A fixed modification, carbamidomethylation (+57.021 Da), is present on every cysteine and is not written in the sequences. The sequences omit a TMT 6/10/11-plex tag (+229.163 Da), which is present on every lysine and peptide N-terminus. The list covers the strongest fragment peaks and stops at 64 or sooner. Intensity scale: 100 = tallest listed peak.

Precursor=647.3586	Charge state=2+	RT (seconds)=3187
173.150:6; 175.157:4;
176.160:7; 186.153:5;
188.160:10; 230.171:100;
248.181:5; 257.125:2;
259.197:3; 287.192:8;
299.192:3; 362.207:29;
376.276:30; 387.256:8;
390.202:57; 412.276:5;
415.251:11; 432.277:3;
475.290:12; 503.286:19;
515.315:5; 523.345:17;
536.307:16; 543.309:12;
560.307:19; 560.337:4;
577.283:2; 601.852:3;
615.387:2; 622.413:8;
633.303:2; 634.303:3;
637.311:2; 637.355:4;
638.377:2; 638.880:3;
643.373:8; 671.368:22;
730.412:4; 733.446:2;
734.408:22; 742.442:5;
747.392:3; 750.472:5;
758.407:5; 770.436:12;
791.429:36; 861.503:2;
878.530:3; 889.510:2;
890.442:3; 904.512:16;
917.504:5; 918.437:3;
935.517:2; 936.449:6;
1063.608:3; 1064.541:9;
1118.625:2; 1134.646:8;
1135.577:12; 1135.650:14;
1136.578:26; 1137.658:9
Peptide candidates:
* CLGPTCK | 0.99
Mods: only the fixed ones; Chemical formula: C49[13C]8H98N12[15N]2O15S2; Mass error: +3.1 ppm; Matched intensity: 55%; Bond coverage: 6 of 6; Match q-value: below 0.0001; Source protein: Beta-adducin (Add2, Q9QYB8); Protein positions: 277-283; Order not shown by the fragments: none
Annotation:
* 376.28 = y1
* 536.31 = y2
* 637.36 = y3
* 734.41 = y4
* 791.43 = y5
* 904.51 = y6
* 390.20 = b1
* 503.29 = b2
* 560.31 = b3
* 758.41 = b5
* 918.44 = b6
* 362.21 = a1
* 475.29 = a2
* 730.41 = a5
* 890.44 = a6
* 230.17 = intact tag
Probable second peptide in the scan: GQQQVFK, 2+, precursor 646.89. Ions: b2 415.25, y2 523.35, b3 543.31, y3 622.41, b4 671.37, y4 750.47, b5 770.44, y5 878.53, b6 917.50

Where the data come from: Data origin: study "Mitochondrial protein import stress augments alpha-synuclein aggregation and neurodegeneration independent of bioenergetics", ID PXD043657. The sample analysed here came from Mus musculus. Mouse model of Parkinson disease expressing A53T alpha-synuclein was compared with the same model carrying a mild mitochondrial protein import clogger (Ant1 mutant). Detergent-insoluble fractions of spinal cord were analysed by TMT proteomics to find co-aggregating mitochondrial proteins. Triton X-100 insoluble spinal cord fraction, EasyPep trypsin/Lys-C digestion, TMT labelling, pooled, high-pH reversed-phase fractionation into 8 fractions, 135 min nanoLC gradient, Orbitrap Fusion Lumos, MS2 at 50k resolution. The peptides result from digestion with trypsin. Run on Orbitrap Fusion Lumos.